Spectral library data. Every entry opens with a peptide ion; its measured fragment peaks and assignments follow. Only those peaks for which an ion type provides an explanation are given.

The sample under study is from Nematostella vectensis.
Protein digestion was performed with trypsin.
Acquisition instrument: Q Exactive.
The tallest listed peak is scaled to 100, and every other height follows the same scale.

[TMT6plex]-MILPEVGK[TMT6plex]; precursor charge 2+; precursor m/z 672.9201
    add_peak(102.055, 3) = imm E
    add_peak(227.102, 5) = int(PE)
    add_peak(230.170, 85) = intact tag
    add_peak(326.169, 3) = int(PEV)
    add_peak(333.215, 19) = a1
    add_peak(361.210, 64) = b1
    add_peak(376.275, 30) = y1
    add_peak(379.733, 3) = y5(2+)
    add_peak(433.296, 25) = y2
    add_peak(446.299, 16) = a2
    add_peak(474.294, 72) = b2
    add_peak(532.365, 20) = y3
    add_peak(559.382, 8) = a3
    add_peak(587.377, 54) = b3
    add_peak(661.406, 6) = y4
    add_peak(663.911, 2) = parent-H2O(2+)
    add_peak(740.448, 2) = y5-H2O
    add_peak(758.458, 100) = y5
    add_peak(785.476, 2) = a5
    add_peak(813.473, 10) = b5
    add_peak(871.543, 28) = y6
    add_peak(912.539, 5) = b6
    add_peak(984.626, 12) = y7
Confidence: 99%

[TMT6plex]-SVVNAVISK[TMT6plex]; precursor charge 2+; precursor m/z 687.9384
    add_peak(230.169, 100) = intact tag
    add_peak(285.154, 5) = int(VNA)
    add_peak(289.206, 9) = a1
    add_peak(317.201, 43) = b1
    add_peak(376.274, 34) = y1
    add_peak(384.222, 3) = int(VVNA)
    add_peak(388.274, 20) = a2
    add_peak(398.258, 6) = b2-H2O
    add_peak(416.269, 48) = b2
    add_peak(445.296, 2) = y2-H2O
    add_peak(463.306, 47) = y2
    add_peak(487.341, 8) = a3
    add_peak(515.337, 32) = b3
    add_peak(576.389, 43) = y3
    add_peak(601.383, 4) = a4
    add_peak(629.378, 32) = b4
    add_peak(675.456, 19) = y4
    add_peak(700.415, 43) = b5
    add_peak(746.493, 20) = y5
    add_peak(771.489, 7) = a6
    add_peak(799.483, 46) = b6
    add_peak(843.507, 2) = y6-NH3
    add_peak(860.535, 36) = y6
    add_peak(884.575, 2) = a7
    add_peak(912.567, 27) = b7
    add_peak(959.603, 28) = y7
    add_peak(999.598, 8) = b8
    add_peak(1058.673, 9) = y8
Confidence: 99%

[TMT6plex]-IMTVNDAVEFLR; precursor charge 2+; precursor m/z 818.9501
    add_peak(102.055, 3) = imm E
    add_peak(112.087, 5) = imm R-NH3
    add_peak(120.080, 20) = imm F
    add_peak(158.092, 9) = y1-NH3
    add_peak(171.112, 3) = int(AV)
    add_peak(175.118, 62) = y1
    add_peak(229.117, 4) = int(VE)
    add_peak(230.076, 7) = int(ND)
    add_peak(230.169, 100) = intact tag
    add_peak(233.164, 6) = int(FL-CO)
    add_peak(249.122, 2) = int(EF-CO)
    add_peak(261.158, 4) = int(FL)
    add_peak(271.175, 12) = y2-NH3
    add_peak(277.117, 4) = int(EF)
    add_peak(288.201, 6) = y2
    add_peak(300.154, 3) = int(AVE)
    add_peak(301.113, 4) = int(NDA)
    add_peak(315.258, 43) = a1
    add_peak(329.144, 2) = int(VND)
    add_peak(343.252, 55) = b1
    add_peak(400.181, 3) = int(VNDA)
    add_peak(418.242, 8) = y3-NH3
    add_peak(435.269, 25) = y3
    add_peak(446.298, 4) = a2
    add_peak(474.293, 25) = b2
    add_peak(547.286, 2) = y4-NH3
    add_peak(547.346, 3) = a3
    add_peak(557.329, 4) = b3-H2O
    add_peak(564.311, 4) = y4
    add_peak(575.339, 21) = b3
    add_peak(646.413, 3) = a4
    add_peak(656.397, 3) = b4-H2O
    add_peak(663.379, 3) = y5
    add_peak(674.407, 15) = b4
    add_peak(734.415, 61) = y6
    add_peak(788.450, 6) = b5
    add_peak(849.442, 5) = y7
    add_peak(903.476, 47) = b6
    add_peak(963.484, 10) = y8
    add_peak(974.513, 35) = b7
    add_peak(1062.553, 8) = y9
    add_peak(1073.582, 12) = b8
    add_peak(1163.601, 15) = y10
    add_peak(1202.624, 14) = b9
    add_peak(1294.639, 36) = y11
    add_peak(1349.689, 4) = b10
Confidence: 99%